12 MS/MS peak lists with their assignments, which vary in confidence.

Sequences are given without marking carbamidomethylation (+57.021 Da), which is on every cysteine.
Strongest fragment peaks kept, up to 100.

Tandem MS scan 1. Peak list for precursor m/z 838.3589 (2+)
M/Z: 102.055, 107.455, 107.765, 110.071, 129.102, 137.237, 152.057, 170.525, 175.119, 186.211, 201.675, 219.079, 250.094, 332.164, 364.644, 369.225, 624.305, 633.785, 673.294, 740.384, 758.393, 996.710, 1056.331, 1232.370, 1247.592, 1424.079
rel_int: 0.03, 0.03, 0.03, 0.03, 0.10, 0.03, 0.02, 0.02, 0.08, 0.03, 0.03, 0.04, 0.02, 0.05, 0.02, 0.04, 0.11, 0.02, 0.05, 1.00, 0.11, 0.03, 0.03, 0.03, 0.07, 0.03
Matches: no peptide assigned

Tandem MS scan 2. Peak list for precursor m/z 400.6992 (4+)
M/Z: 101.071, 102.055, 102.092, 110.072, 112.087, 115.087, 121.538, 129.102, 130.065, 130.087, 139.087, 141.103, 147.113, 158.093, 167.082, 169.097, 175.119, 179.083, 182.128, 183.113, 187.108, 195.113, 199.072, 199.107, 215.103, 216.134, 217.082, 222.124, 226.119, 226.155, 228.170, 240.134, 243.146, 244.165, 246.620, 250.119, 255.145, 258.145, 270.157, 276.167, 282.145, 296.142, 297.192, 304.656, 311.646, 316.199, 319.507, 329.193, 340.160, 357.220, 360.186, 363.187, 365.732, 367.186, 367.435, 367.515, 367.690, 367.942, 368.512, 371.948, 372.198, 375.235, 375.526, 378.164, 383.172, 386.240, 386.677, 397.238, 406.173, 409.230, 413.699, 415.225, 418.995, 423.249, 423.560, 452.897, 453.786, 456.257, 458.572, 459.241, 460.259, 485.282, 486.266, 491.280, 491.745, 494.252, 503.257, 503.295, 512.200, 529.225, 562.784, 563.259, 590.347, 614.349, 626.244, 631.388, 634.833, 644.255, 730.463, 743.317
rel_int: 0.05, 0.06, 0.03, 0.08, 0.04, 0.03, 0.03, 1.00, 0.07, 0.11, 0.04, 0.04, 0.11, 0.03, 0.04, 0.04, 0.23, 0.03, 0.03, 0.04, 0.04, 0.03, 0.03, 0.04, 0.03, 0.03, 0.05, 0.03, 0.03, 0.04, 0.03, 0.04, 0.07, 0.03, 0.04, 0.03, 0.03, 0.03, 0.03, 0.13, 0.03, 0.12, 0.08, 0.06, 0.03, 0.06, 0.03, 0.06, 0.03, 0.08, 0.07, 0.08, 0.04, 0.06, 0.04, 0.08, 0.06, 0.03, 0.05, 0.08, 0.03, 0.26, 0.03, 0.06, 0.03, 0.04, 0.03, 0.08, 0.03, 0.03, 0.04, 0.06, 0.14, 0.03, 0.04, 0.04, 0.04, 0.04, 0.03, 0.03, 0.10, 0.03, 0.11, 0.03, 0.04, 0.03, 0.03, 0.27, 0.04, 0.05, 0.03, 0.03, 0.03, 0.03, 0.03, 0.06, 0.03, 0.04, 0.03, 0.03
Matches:
  KSES[Phospho]DKDVKQVTR 0.90
  KS[Phospho]ESDKDVKQVTR 0.10
Peaks accounted for, assuming the first: 175.119 = y1, 276.167 = y2, 375.235 = y3, 503.295 = y4, 631.388 = y5, 316.199 = y5^2, 730.463 = y6, 365.732 = y6^2, 423.249 = y7^2, 216.134 = b2, 158.093 = y1-NH3, 357.220 = y3-H2O, 485.282 = y4-H2O, 486.266 = y4-NH3, 243.146 = y4-H2O^2, 199.107 = b2-NH3, 529.225 = b5-H3PO4, 386.677 = b7-H3PO4^2, 101.071 = immonium Q, 102.055 = immonium E, 112.087 = immonium R-NH3

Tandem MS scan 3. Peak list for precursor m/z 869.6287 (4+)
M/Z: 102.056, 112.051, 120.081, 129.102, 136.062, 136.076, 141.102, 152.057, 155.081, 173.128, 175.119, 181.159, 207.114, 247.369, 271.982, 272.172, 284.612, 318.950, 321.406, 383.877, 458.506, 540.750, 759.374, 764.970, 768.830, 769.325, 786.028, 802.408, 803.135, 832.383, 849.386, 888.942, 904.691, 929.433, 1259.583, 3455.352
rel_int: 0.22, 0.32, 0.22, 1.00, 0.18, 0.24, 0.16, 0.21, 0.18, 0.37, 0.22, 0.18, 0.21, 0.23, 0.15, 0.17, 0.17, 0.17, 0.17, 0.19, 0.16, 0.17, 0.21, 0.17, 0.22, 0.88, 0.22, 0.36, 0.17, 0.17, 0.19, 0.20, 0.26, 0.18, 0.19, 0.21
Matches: none found

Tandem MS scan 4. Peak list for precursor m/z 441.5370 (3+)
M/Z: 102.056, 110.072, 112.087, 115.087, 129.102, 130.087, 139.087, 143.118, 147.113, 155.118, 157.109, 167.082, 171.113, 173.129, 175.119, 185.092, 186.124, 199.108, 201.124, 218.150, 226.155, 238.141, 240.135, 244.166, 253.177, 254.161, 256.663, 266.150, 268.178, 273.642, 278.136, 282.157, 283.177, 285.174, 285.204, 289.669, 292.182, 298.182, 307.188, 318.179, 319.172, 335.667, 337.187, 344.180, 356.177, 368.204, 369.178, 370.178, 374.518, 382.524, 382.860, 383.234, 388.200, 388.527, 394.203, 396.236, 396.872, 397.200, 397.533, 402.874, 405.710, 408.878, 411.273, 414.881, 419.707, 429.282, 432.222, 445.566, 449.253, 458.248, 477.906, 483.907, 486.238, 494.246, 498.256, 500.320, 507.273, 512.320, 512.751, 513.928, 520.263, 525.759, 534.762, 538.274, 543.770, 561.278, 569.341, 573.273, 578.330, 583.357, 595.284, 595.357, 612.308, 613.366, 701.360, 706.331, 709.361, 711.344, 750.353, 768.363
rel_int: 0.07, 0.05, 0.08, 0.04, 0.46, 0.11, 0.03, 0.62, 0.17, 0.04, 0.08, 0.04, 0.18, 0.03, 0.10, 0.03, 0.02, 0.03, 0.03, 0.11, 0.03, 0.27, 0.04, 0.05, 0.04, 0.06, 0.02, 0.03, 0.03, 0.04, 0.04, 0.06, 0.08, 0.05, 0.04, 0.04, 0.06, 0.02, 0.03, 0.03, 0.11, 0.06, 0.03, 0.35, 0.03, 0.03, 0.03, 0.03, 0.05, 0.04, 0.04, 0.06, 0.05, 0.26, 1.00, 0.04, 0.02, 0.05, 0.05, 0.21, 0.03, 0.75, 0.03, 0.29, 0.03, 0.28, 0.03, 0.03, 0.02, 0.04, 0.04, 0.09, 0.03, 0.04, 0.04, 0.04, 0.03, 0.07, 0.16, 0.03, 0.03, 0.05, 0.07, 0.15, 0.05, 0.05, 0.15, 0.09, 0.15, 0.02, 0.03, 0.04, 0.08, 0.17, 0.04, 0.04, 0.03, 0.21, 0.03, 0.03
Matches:
  RPNTS[Phospho]PDRGSR 0.85
  RPNT[Phospho]SPDRGSR 0.15
Peaks accounted for, assuming the first: 175.119 = y1, 319.172 = y3, 238.141 = y4^2, 344.180 = y6^2, 254.161 = b2, 368.204 = b3, 157.109 = y1-H2O, 458.248 = y4-NH3, 573.273 = y5-NH3, 335.667 = y6-NH3^2, 486.238 = y9-H3PO4^2, 534.762 = y10-H3PO4^2, 538.274 = b5-H3PO4, 750.353 = b7-H3PO4, 525.759 = b10-H3PO4^2, 408.878 = parent-H3PO4^3, 112.087 = immonium R-NH3

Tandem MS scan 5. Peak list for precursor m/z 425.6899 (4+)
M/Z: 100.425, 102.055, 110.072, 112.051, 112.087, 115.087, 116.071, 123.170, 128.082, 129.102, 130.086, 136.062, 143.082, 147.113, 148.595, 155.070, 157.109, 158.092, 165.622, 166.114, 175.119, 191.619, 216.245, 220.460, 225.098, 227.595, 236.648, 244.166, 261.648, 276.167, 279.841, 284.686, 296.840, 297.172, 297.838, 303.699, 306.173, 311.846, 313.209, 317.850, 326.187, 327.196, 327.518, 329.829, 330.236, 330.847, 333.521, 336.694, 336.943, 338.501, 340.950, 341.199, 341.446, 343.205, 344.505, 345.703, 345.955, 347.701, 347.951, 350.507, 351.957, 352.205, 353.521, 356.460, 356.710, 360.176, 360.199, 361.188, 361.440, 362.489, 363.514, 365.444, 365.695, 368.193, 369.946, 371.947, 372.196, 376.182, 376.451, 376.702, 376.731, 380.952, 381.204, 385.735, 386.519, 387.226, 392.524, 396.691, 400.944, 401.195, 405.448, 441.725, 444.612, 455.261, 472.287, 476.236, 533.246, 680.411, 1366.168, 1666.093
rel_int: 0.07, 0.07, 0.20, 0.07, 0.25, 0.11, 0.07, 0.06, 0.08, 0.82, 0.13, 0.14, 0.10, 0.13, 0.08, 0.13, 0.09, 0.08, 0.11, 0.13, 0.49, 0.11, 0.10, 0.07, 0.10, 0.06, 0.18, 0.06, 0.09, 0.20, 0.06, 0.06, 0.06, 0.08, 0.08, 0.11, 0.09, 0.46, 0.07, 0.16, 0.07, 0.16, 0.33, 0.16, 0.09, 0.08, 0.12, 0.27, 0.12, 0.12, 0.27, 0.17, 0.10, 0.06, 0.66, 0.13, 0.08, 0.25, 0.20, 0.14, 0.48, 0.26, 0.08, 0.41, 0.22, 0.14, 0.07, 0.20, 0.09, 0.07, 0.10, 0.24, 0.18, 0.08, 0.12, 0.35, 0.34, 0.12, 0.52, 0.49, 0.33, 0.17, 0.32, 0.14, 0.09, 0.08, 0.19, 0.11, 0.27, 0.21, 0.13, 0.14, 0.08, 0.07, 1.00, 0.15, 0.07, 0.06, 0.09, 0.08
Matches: no confident match

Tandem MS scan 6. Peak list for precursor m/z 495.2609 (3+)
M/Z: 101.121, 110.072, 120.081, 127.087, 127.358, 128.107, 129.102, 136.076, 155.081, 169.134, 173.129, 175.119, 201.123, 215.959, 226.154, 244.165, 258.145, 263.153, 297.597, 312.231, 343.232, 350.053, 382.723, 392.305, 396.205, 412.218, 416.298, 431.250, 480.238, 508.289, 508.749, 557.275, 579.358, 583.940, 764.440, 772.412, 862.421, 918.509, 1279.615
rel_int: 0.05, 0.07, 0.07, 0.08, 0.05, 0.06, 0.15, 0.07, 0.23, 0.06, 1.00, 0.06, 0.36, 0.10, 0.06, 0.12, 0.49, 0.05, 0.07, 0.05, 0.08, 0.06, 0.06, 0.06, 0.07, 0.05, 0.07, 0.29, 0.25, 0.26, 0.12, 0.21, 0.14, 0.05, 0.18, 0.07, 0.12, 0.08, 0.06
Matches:
  SLGLPGPPTPRS[Phospho]PK 0.80
  SLGLPGPPT[Phospho]PRSPK 0.20
Peaks accounted for, assuming the first: 244.165 = y2, 862.421 = y7, 480.238 = y8^2, 508.749 = y9^2, 557.275 = y10^2, 201.123 = b2, 258.145 = b3, 129.102 = y1-H2O, 226.154 = y2-H2O, 764.440 = y7-H3PO4, 382.723 = y7-H3PO4^2, 431.250 = y8-H3PO4^2, 918.509 = y9-H3PO4, 508.289 = y10-H3PO4^2, 173.129 = a2, 127.087 = internal PG-CO, 155.081 = internal PG

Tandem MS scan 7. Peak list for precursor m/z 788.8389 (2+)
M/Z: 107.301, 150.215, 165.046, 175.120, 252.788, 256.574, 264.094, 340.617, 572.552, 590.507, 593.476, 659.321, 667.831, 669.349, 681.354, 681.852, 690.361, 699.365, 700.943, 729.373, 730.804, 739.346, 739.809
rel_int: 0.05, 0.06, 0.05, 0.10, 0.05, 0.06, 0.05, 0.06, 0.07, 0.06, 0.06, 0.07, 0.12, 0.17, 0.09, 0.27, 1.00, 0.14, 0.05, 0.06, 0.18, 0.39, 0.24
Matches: none found

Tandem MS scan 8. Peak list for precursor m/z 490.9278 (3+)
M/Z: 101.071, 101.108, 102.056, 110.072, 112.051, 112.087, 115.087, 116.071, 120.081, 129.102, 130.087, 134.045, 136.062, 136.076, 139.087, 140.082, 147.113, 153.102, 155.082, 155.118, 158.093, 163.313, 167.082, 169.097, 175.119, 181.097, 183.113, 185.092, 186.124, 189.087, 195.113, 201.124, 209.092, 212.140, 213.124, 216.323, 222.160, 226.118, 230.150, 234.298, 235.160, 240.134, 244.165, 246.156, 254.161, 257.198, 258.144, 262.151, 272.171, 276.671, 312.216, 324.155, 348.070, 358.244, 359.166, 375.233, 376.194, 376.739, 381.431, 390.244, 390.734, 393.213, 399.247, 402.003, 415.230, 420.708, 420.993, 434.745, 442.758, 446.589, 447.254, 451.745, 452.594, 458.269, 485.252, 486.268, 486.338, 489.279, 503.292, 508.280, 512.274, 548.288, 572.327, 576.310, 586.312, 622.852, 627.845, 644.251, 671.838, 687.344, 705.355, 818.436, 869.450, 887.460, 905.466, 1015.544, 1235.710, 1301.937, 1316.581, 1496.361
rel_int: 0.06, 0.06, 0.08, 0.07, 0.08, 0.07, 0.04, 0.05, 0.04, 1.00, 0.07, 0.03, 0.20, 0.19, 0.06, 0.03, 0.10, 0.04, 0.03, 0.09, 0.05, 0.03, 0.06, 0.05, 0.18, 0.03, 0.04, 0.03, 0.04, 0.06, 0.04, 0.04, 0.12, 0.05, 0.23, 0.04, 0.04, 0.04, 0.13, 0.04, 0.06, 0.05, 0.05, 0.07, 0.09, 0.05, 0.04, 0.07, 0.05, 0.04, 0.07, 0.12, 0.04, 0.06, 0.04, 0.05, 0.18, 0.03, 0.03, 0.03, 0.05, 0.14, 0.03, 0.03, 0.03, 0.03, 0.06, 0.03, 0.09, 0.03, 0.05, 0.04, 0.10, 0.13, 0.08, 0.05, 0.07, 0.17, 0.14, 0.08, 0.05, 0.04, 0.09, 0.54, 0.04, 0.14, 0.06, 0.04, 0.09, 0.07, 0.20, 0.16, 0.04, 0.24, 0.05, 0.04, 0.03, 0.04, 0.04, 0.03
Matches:
  KTKKS[Phospho]LESINSR 0.99
Peaks accounted for: 175.119 = y1, 262.151 = y2, 376.194 = y3, 489.279 = y4, 576.310 = y5, 705.355 = y6, 818.436 = y7, 671.838 = y11^2, 230.150 = b2, 358.244 = b3, 486.338 = b4, 548.288 = b9^2, 158.093 = y1-NH3, 359.166 = y3-NH3, 687.344 = y6-H2O, 887.460 = y8-H3PO4, 1015.544 = y9-H3PO4, 508.280 = y9-H3PO4^2, 572.327 = y10-H3PO4^2, 622.852 = y11-H3PO4^2, 212.140 = b2-H2O, 213.124 = b2-NH3, 235.160 = b4-NH3^2, 399.247 = b7-H3PO4^2, 442.758 = b8-H3PO4^2, 101.108 = a1, 458.269 = parent-H3PO4^3, 485.252 = parent-NH3^3, 183.113 = internal SI-H2O, 201.124 = internal SI, 257.198 = internal KK, 102.056 = immonium E, 112.087 = immonium R-NH3

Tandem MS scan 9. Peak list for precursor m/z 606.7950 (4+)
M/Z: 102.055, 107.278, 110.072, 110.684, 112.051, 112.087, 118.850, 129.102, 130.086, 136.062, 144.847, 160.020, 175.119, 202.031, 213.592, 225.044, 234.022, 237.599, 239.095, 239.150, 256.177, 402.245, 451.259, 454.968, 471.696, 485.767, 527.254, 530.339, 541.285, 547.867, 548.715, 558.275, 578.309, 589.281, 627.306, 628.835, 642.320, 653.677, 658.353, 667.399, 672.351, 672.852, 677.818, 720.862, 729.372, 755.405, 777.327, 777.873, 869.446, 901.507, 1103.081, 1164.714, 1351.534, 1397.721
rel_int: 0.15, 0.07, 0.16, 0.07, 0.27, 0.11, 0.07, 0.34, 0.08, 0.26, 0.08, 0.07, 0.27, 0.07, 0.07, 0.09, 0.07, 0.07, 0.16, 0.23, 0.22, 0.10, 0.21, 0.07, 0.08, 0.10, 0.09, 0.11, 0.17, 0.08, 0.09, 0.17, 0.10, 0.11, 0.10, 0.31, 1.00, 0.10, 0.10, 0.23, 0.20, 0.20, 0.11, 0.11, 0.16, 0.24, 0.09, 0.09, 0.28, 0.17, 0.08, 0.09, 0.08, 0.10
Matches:
  VRPSSDLNNSTGQS[Phospho]PHHKVQR 0.99
Peaks accounted for: 175.119 = y1, 402.245 = y3, 530.339 = y4, 667.399 = y5, 901.507 = y7, 451.259 = y7^2, 677.818 = y11^2, 256.177 = b2, 642.320 = b6, 755.405 = b7, 869.446 = b8, 485.767 = y8-H3PO4^2, 578.309 = y10-H3PO4^2, 628.835 = y11-H3PO4^2, 672.351 = y12-H3PO4^2, 729.372 = y13-H3PO4^2, 239.150 = b2-NH3, 527.254 = b10-NH3^2, 110.072 = immonium H, 112.087 = immonium R-NH3, 672.852 = y12-H3PO4^2+i

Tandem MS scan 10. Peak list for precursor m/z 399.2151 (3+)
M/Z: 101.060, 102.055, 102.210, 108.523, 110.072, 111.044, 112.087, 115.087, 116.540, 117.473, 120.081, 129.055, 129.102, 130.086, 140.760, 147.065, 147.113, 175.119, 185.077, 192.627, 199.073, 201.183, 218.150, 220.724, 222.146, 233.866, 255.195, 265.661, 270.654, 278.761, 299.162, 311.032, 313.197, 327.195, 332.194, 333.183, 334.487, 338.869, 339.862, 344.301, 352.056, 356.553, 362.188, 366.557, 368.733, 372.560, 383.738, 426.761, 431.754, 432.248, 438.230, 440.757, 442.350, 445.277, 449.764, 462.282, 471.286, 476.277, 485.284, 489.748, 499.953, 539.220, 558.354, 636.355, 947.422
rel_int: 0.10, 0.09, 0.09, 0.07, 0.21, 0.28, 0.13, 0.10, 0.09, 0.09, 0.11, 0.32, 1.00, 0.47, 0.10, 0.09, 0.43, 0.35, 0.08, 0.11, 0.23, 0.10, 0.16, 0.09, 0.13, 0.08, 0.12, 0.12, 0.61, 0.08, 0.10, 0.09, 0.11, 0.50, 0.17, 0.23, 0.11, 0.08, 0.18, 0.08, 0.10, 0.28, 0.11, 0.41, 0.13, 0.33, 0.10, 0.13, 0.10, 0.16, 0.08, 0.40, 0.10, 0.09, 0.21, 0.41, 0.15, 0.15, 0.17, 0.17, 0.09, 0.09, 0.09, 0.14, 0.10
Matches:
  ARRSS[Phospho]LLNAK 0.60
  ARRS[Phospho]SLLNAK 0.40
Peaks accounted for, assuming the first: 147.113 = y1, 218.150 = y2, 332.194 = y3, 445.277 = y4, 192.627 = b3^2, 489.748 = b8^2, 129.102 = y1-H2O, 130.086 = y1-NH3, 270.654 = b5-H3PO4^2, 327.195 = b6-H3PO4^2, 383.738 = b7-H3PO4^2, 440.757 = b8-H3PO4^2, 476.277 = b9-H3PO4^2, 366.557 = parent-H3PO4^3, 112.087 = immonium R-NH3

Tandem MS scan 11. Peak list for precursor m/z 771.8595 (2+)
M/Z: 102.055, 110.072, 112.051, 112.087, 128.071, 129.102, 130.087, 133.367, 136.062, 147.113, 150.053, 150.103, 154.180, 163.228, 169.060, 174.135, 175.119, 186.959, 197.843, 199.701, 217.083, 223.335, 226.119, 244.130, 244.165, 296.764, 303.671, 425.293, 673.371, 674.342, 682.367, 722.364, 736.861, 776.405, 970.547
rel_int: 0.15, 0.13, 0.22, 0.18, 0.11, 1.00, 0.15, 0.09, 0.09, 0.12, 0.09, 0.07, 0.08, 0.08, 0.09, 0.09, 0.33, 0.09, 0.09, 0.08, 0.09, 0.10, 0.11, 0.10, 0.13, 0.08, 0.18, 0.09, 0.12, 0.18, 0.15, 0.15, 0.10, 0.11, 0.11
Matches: unknown

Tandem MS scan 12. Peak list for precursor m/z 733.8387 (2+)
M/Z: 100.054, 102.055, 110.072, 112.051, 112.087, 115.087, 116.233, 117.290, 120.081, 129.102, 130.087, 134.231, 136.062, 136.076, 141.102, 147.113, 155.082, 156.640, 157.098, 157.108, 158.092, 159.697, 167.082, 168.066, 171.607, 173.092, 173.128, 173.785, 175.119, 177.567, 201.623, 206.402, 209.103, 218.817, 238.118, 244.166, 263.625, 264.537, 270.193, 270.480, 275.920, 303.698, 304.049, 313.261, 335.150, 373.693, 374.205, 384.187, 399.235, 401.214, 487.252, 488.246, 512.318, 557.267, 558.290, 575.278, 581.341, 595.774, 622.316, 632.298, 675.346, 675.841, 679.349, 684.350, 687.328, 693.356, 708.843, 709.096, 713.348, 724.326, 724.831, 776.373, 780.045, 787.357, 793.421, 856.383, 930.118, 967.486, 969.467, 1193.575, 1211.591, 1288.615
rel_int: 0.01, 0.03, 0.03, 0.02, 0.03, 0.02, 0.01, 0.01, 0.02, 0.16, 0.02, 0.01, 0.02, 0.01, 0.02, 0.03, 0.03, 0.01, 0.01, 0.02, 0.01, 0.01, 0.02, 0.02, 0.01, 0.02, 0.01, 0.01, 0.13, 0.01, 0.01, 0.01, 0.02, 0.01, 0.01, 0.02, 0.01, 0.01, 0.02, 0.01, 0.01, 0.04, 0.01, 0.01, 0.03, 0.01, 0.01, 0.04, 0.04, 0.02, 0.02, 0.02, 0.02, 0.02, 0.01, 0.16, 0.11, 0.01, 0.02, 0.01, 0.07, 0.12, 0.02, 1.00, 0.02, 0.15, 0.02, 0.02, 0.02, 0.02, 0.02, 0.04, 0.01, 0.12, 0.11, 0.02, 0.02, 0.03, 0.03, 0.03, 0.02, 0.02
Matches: no peptide assigned

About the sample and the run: The sample was taken from Homo sapiens. Instrument for these spectra: Q Exactive HF.